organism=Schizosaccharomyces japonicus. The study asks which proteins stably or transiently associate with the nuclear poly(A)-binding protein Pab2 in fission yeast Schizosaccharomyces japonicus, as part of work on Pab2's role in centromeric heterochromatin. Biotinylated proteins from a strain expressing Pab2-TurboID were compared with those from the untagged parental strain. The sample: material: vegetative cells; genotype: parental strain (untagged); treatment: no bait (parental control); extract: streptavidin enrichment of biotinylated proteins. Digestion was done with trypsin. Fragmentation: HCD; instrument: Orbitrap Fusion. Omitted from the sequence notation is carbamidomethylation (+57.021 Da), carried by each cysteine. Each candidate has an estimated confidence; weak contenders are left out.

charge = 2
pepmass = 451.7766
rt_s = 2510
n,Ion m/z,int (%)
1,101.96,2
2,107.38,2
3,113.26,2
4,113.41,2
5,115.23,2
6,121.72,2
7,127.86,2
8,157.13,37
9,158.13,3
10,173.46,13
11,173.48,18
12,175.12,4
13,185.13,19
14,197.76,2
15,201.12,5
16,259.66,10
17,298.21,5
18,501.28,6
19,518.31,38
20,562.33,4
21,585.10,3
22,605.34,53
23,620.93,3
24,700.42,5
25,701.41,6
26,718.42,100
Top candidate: AILSPVFR
Confidence: almost certain, 98%
Alternatives: n/a
Modifications: none
Formula: C43H71N11O10
Calculated mass: 901.5385 Da
Mass error: +0.1 ppm
Bonds covered: 4 of 7
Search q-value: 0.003
Measured neutral mass: 901.539 Da
Annotation: a2 157.13, a2 iso1 158.13, y1 175.12, b2 185.13, internal LS 201.12, y4 2+ 259.66, b3 298.21, y4-NH3 501.28, y4 518.31, y5 605.34, y6-H2O 700.42, y6 718.42